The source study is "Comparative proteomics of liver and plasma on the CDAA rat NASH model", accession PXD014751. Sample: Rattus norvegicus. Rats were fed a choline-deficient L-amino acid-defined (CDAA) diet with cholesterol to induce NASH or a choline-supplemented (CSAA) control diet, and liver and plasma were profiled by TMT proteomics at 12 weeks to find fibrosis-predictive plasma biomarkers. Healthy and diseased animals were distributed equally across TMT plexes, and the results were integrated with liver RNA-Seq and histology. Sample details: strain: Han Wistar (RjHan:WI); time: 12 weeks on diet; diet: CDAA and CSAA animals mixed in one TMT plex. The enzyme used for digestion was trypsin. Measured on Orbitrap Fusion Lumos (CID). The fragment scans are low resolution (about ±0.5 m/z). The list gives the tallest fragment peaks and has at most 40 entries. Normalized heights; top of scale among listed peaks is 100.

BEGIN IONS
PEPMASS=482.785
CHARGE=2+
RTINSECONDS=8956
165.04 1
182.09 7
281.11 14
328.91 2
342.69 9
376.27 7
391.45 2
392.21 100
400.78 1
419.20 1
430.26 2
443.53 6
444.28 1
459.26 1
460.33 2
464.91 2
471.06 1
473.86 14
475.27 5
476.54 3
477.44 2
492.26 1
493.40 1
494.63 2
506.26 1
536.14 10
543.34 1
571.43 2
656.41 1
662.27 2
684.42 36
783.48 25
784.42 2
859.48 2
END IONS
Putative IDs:
1. [TMT6plex]-GVNAIVY [0.98]
Mods: a TMT 6/10/11-plex tag on the N-terminus; Monoisotopic mass: 963.5592 Da; Share of listed intensity explained: 39%; Cleavages seen: 2 of 6; Protein's organism: Rattus norvegicus; Cleavage: one end was not made by the enzyme; Order not fixed by the main ion series: G1-I5
Ion assignments:
182.09,y1
281.11,y2
376.27,y3-H2O
473.86,p-H2O++
684.42,b5
783.48,b6
784.42,b6 iso1